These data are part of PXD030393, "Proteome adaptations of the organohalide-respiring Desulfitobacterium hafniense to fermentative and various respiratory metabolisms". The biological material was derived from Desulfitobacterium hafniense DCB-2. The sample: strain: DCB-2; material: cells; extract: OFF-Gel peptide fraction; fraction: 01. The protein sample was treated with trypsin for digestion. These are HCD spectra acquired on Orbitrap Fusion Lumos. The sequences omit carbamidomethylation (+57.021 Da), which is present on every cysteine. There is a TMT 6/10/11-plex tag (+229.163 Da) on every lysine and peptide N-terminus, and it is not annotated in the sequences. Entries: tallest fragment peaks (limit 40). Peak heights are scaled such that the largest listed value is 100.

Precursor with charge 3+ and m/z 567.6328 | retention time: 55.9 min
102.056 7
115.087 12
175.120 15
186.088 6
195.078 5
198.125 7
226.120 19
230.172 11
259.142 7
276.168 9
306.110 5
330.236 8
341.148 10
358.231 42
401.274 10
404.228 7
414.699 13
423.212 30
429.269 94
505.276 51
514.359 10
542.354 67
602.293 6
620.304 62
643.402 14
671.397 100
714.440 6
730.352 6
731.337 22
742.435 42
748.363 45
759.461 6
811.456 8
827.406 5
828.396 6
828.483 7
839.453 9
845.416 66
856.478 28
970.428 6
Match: QALEANPQDTQTR, 99%
Elemental formula: C67[13C]4H118N21[15N]O26 | Intensity explained: 95% | Species: Desulfitobacterium hafniense
Peak assignments:
102.056 7 Imm-E
115.087 12 unassigned
175.120 15 y1
186.088 6 int. AN
195.078 5 unassigned
198.125 7 int. PQ-28
226.120 19 int. PQ
230.172 11 intact tag
259.142 7 y2-17
276.168 9 y2
306.110 5 unassigned
330.236 8 a1
341.148 10 int. PQD
358.231 42 b1
401.274 10 a2
404.228 7 y3
414.699 13 y7-17(2+)
423.212 30 y7(2+)
429.269 94 b2
505.276 51 y4
514.359 10 a3
542.354 67 b3
602.293 6 y5-18
620.304 62 y5
643.402 14 a4
671.397 100 b4
714.440 6 a5
730.352 6 y6-18
731.337 22 y6-17
742.435 42 b5
748.363 45 y6
759.461 6 unassigned
811.456 8 unassigned
827.406 5 y7-18
828.396 6 y7-17
828.483 7 a6
839.453 9 b6-17
845.416 66 y7
856.478 28 b6
970.428 6 unassigned